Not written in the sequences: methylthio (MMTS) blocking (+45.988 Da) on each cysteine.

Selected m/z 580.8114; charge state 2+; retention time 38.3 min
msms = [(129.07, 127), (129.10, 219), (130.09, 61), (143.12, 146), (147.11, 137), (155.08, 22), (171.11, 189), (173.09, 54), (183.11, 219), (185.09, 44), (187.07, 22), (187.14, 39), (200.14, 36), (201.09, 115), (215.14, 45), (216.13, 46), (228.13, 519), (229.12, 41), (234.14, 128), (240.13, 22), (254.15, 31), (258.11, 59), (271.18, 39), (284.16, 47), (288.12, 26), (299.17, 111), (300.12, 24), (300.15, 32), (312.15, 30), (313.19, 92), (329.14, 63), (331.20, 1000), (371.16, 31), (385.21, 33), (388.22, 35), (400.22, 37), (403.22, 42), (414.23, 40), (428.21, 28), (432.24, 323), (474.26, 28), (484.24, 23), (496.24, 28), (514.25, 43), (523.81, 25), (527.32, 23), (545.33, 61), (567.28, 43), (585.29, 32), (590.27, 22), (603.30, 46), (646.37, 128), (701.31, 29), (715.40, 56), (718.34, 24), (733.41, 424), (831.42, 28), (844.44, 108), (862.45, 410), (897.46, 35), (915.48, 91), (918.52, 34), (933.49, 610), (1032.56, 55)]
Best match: GAVAESTLTPSK
Conf.: near certain, 99%
Lower-ranked matches: -
Elemental formula: C49H85N13O19
Calculated mass: 1159.6085 Da
Precursor mass error: -0.2 ppm
Explained intensity: 83%
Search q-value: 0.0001
Taxon: Marchantia polymorpha
Measured neutral mass: 1159.608 Da
Order not fixed by the main ion series: G1-A2
What each peak is: 331.20 y3, 933.49 y9, 228.13 b3, 733.41 y7, 862.45 y8, 432.24 y4, 129.10 y1-H2O, 171.11 internal-AV, 143.12 internal-AV-CO, 147.11 y1, 234.14 y2, 646.37 y6, 129.07 b2, 201.09 internal-AE, 299.17 b4, 844.44 y8-H2O, 313.19 y3-H2O, 915.48 y9-H2O, 130.09 y1-NH3, 545.33 y5, 715.40 y7-H2O, 1032.56 y10, 173.09 internal-AE-CO, 216.13 y2-H2O, 215.14 internal-TL, 185.09 internal-PS, 403.22 internal-STLT, 414.23 y4-H2O, 187.14 internal-TL-CO, 271.18 a4, 400.22 a5, 200.14 a3, 300.15 internal-VAE, 428.21 b5, 288.12 internal-AES, 527.32 y5-H2O

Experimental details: Sample: Marchantia polymorpha. The protease here was trypsin. MS/MS on Orbitrap Exploris 480, fragmentation by HCD.